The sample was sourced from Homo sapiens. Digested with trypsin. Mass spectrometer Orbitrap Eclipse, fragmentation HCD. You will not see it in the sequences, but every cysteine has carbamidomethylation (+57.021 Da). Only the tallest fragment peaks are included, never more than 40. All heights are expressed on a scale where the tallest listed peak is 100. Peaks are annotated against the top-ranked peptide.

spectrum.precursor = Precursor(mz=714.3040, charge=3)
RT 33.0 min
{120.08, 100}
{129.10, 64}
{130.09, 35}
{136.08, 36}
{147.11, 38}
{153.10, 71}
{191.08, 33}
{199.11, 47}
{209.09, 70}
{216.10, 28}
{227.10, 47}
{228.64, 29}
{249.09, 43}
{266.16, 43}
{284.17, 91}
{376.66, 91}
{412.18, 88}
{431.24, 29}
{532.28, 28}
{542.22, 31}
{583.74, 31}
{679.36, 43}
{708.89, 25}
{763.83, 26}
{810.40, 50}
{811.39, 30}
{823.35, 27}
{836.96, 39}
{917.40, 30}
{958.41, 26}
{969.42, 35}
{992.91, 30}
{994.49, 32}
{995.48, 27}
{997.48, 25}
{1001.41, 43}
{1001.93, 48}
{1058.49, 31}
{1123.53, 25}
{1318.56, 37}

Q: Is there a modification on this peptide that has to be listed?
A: Yes, the peptide has acetylation on the N-terminus and oxidation on M11.

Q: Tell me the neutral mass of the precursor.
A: With 1.00728 as the proton mass, (m/z − 1.00728) × 3 = 2139.890 Da.

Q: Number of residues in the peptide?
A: Its length is 17 residues.

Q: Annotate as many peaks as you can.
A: {"y1 +K": 147.11, "y2 +H": 284.17, "y3 +F": 431.24, "y4 +T": 532.28, "y5 +F": 679.36, "y6 +M": 810.40, "y8 +TM[+15.9949]": 1058.49, "y10 +ME": 1318.56, "y12^2 +HA": 763.83, "y16^2": 1001.41, "b2 +[+42.0106]-PS": 227.10, "b6^2": 376.66, "b7 +A": 823.35, "b7^2": 412.18, "b9^2 +ME": 542.22, "y1-18": 129.10, "y1-17": 130.09, "y2-18": 266.16, "y9-64": 1123.53, "y16-64^2": 969.42, "y16-17^2": 992.91, "b2-18": 209.09, "b10-18^2": 583.74, "a2": 199.11, "int(SQ)": 216.10, "int(TM[+15.9949])": 249.09, "imm(F)": 120.08}

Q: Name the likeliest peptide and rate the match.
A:
* [+42.0106]-PSQMEHAMETM[+15.9949]MFTFHK, highly likely